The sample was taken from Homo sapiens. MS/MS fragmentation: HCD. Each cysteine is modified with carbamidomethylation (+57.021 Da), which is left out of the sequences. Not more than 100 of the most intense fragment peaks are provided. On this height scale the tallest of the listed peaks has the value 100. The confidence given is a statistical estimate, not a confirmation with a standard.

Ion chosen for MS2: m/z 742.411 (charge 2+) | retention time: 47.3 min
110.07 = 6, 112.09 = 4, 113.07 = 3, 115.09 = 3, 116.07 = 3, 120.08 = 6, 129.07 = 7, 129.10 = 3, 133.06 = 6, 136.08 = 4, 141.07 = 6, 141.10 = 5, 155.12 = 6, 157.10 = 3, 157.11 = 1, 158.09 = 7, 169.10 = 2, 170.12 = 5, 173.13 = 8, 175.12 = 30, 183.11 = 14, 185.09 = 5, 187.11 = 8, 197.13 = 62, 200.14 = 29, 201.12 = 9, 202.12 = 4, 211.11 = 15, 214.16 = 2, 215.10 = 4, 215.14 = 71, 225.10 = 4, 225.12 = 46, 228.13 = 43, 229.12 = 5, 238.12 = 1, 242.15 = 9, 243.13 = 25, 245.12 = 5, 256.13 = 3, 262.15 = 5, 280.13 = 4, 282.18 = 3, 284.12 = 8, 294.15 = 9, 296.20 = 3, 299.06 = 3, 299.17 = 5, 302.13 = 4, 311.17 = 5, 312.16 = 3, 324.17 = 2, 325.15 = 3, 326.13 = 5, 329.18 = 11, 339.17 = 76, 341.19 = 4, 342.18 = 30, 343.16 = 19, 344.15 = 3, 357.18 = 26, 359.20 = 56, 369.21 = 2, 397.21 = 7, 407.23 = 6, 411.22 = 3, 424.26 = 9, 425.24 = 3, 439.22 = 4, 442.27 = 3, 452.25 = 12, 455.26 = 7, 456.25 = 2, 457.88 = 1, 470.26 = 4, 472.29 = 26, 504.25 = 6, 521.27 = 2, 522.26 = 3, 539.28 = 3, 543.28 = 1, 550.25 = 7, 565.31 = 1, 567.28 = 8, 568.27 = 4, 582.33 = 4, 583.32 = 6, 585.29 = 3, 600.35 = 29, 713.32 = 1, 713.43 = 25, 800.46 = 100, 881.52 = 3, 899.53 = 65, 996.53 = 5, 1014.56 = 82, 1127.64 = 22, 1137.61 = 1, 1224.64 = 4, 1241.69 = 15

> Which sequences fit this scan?
#1 ELNLDVSLQLPSR (confidence 0.99)

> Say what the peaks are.
175.12 [y(1)]; 262.15 [y(2)]; 359.20 [y(3)]; 472.29 [y(4)]; 600.35 [y(5)]; 713.43 [y(6)]; 800.46 [y(7)]; 899.53 [y(8)]; 1014.56 [y(9)]; 1127.64 [y(10)]; 1241.69 [y(11)]; 243.13 [b(2)]; 357.18 [b(3)]; 470.26 [b(4)]; 585.29 [b(5)]; 157.11 [y(1)-18]; 158.09 [y(1)-17]; 245.12 [y(2)-17]; 341.19 [y(3)-18]; 342.18 [y(3)-17]; 455.26 [y(4)-17]; 582.33 [y(5)-18]; 583.32 [y(5)-17]; 881.52 [y(8)-18]; 225.12 [b(2)-18]; 339.17 [b(3)-18]; 452.25 [b(4)-18]; 567.28 [b(5)-18]; 215.14 [a(2)]; 329.18 [a(3)]; 442.27 [a(4)]; 157.10 [int PS-28]; 169.10 [int VS-18]; 173.13 [int SL-28]; 183.11 [int SL-18]; 185.09 [int PS]; 187.11 [int VS]; 200.14 [int LN-28]; 201.12 [int SL]; 214.16 [int LQ-28]; 215.10 [int DV]; 228.13 [int LN]; 229.12 [int LD]; 242.15 [int LQ]; 284.12 [int DVS-18]; 302.13 [int DVS]; 343.16 [int NLD]; 456.25 [int LNLD]; 112.09 [imm(R-17)]

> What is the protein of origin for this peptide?
Complement C3 (C3, P01024), residues 1291 to 1303.

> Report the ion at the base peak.
The signal at m/z 800.46 corresponds to y(7), namely the last 7 residues (SLQLPSR), charge 1+.